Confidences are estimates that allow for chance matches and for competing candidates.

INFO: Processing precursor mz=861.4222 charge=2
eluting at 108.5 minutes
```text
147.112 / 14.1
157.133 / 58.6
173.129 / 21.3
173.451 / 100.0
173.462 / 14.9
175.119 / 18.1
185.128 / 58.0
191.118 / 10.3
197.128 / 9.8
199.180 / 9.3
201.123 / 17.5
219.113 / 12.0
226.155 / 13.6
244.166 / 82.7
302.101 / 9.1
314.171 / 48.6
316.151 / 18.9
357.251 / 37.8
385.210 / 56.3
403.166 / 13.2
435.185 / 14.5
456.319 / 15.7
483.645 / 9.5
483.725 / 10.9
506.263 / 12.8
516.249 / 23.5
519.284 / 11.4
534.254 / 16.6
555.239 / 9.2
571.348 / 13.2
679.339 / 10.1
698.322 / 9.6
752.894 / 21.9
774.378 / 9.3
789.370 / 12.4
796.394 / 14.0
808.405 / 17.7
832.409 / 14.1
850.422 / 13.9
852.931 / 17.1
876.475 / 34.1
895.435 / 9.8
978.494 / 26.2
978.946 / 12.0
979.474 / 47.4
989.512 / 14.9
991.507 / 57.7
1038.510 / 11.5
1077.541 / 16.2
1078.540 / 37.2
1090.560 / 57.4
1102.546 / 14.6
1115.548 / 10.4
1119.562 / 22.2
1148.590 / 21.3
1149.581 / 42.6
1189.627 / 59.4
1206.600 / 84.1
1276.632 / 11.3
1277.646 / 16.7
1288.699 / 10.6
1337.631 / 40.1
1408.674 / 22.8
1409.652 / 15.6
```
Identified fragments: y1 147.112 | a2 157.133 | b2 185.128 | y2-H2O 226.155 | y2 244.166 | b3 314.171 | y3 357.251 | b4 385.210 | y4 456.319 | b5 516.249 | y5 571.348 | y8 876.475 | y9 991.507 | y10-NH3 1102.546 | y10 1119.562 | y11 1206.600 | y12 1337.631 | y13 1408.674
Top hit: AIEAMSQDGTFDVLPK
ID confidence: firm
Mods: none
Calculated monoisotopic mass: 1720.8342 Da
Bond coverage: 12 of 15
Protein match: Small ribosomal subunit protein uS2 (rpsB, C0D9G4)
Protein positions: 17-32
Protein's organism: [Clostridium] asparagiforme
Measured neutral mass: 1720.830 Da

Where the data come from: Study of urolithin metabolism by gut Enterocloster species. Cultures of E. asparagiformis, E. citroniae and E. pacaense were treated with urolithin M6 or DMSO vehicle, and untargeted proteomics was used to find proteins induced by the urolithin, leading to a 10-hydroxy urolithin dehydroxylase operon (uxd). The sample: material: cell lysate; treatment: vehicle (DMSO); time: 4 h. Enzyme: trypsin. Data acquired on Orbitrap Fusion.